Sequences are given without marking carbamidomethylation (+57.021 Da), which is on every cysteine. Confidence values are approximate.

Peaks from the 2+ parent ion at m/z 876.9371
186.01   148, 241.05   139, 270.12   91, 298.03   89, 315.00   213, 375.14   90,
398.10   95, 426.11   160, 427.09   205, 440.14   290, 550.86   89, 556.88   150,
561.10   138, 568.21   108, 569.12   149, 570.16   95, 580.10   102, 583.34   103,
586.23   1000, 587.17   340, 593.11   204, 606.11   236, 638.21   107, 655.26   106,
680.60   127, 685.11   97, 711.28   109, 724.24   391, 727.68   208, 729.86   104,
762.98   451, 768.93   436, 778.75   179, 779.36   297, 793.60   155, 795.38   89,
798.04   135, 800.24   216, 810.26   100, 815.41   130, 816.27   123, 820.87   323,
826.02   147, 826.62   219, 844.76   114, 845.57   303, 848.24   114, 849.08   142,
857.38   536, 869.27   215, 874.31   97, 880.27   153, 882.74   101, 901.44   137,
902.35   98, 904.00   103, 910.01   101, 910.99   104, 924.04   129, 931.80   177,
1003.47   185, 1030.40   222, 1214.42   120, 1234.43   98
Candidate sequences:
1. [-17.0265]-QEGQPTVETTIPNLDK	confident
Formula: C75H121N19O29
Calculated mass: 1751.8578 Da
Precursor mass error: +1.1 ppm
Bond coverage: 8 of 15
Protein's organism: Trichodesmium erythraeum
Order not shown by the fragments: Q1-E2, P5-V7, T10-I11, P12-N13, L14-K16
Assignments: 241.05 (b2), 270.12 (a3), 298.03 (b3), 375.14 (y3), 398.10 (a4), 426.11 (b4), 568.21 (y5-H2O), 569.12 (y5-NH3), 586.23 (y5), 587.17 (y5 isotope), 606.11 (b6-H2O), 800.24 (y7), 901.44 (y8), 902.35 (y8 isotope), 1030.40 (y9)

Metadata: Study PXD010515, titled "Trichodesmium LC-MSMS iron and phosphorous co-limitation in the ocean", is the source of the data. The biological material was derived from Trichodesmium erythraeum IMS101. Experimental condition: strain: IMS101. Proteins were subjected to digestion with trypsin. Analysis was carried out on Orbitrap Fusion. Low-resolution MS/MS; allow 0.5 m/z on fragment masses.